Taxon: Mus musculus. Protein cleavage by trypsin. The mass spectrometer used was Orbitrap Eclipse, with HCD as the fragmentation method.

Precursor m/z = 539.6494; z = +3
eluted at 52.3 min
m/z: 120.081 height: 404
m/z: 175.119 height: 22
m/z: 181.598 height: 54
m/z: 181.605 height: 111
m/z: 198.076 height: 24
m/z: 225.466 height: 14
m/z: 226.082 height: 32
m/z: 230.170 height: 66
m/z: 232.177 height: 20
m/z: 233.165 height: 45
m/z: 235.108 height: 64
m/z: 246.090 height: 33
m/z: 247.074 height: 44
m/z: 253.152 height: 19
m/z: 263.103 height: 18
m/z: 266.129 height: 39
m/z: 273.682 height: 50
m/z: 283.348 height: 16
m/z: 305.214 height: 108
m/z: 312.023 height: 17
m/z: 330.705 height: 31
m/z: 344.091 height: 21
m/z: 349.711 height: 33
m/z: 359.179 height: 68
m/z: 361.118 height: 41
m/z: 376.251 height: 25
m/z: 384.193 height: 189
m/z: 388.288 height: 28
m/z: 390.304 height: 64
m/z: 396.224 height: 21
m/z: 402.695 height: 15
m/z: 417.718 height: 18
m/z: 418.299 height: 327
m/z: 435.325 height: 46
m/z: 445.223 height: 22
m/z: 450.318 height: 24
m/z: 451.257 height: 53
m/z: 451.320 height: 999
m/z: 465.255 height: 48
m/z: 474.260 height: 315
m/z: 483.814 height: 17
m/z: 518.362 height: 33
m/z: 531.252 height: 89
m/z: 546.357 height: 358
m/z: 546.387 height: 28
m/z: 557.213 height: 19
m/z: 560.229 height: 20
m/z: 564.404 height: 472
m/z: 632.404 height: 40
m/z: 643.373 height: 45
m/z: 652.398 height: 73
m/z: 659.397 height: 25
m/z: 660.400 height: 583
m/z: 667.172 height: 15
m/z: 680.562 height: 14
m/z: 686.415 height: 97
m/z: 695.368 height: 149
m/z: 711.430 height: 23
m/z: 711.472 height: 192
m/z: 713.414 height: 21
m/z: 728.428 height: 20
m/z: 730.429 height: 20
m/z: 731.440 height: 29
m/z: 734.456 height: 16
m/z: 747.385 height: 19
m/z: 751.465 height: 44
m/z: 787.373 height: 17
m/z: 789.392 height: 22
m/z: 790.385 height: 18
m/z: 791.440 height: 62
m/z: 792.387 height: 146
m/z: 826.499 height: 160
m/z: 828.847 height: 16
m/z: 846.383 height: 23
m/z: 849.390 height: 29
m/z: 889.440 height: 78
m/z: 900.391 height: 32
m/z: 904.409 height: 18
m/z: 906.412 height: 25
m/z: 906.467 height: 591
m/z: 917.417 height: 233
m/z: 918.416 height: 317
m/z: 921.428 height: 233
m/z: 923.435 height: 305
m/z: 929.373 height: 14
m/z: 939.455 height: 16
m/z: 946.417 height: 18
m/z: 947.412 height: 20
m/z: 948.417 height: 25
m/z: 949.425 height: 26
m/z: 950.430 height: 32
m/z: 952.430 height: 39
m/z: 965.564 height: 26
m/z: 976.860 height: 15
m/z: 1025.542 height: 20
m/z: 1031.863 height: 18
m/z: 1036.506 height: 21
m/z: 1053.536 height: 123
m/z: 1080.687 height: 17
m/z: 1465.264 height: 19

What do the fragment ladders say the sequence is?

The precursor ion (m/z 539.6494, charge 3+) has a neutral mass of 1615.926 Da.

In the y series, reading runs from the C-terminus and begins at water plus a proton (19.018):
y1 451.320: +432.302 = K(+304.21)
y2 564.404: +113.084 = L/I
y3 711.472: +147.068 = F
y4 826.499: +115.027 = D
Subtracting the last y ion from MH+: 790.43 = a gap, left open

Series: b; read from: N-terminus; start: a proton (1.007):
b1 418.299: +417.292 = L/I with the terminal +304.21
b2 546.357: +128.058 = Q
b3 660.400: +114.043 = N
b4 791.440: +131.040 = M
b5 906.467: +115.027 = D
b6 1053.536: +147.069 = F
The last b ion falls 545.39 short of MH+ minus water, which corresponds to a mass that would fit K(+304.21) + L/I

Matched to (+304.21)-LQNMDFLK(+304.21), 1615.925 Da calc. Note that the steps do not separate L from I.

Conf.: 0.99
Fragment ions:
120.08 → immonium F
235.11 → internal-DF-CO
246.09 → internal-NM
247.07 → internal-MD
263.10 → internal-DF
305.21 → intact tag
361.12 → internal-NMD
390.30 → a1
418.30 → b1
451.32 → y1
518.36 → a2
546.36 → b2
564.40 → y2
632.40 → a3
643.37 → b3-NH3
660.40 → b3
711.47 → y3
791.44 → b4
826.50 → y4
889.44 → b5-NH3
906.47 → b5
1025.54 → a6
1036.51 → b6-NH3
1053.54 → b6